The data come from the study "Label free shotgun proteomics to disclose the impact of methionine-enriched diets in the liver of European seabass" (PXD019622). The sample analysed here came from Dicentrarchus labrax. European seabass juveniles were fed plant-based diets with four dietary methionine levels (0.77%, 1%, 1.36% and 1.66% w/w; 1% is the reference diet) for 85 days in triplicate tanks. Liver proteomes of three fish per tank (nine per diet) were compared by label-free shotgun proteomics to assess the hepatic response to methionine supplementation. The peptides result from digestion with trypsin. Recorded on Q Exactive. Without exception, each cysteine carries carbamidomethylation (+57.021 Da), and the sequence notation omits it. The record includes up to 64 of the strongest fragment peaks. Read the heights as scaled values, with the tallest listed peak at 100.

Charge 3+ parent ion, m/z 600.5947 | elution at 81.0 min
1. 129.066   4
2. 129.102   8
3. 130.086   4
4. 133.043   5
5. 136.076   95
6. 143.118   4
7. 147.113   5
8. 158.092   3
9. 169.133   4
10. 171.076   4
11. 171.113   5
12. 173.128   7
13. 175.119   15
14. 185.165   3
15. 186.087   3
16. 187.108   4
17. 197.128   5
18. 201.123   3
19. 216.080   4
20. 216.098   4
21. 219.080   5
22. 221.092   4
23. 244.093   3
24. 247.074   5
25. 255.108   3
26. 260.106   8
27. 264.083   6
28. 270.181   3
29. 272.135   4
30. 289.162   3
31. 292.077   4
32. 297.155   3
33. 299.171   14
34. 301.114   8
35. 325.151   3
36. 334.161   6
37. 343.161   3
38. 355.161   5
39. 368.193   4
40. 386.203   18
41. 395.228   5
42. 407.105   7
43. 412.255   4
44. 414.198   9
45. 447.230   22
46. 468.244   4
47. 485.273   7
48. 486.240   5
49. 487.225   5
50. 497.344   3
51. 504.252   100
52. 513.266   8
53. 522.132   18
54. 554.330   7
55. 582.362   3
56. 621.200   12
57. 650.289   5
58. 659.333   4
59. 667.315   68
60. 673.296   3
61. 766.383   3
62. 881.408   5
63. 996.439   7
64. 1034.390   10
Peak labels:
  175.119 y1
  289.162 y2
  447.230 y4
  504.252 y5
  667.315 y6
  334.161 y6 2+
  766.383 y7
  881.408 y8
  996.439 y9
  129.066 b2
  244.093 b3
  301.114 b4
  414.198 b5
  513.266 b6
  673.296 b7
  1034.390 b10
  158.092 y1-NH3
  272.135 y2-NH3
  486.240 y5-H2O
  487.225 y5-NH3
  650.289 y6-NH3
  216.098 a3
  386.203 a5
  485.273 a6
  143.118 GI-CO internal
  171.113 GI internal
  219.080 MD-CO internal
  221.092 YG internal
  247.074 MD internal
  260.106 VC internal
  264.083 CM-CO internal
  270.181 GIV internal
  292.077 CM internal
  343.161 GDGI internal
  407.105 CMD internal
  522.132 CMDD internal
  133.043 imm C(cam)
  136.076 imm Y
Likeliest peptide: AGDGIVCMDDVYGGTNR
Reliability: 0.99
Alternative assignments: -
Chemical formula: C72H114N22O28S2; Matched intensity: 80%; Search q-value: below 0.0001; Protein: Cystathionine gamma-lyase (cth, A0A8C4GTD9); Protein positions: 120-136; Measured neutral mass: 1798.762 Da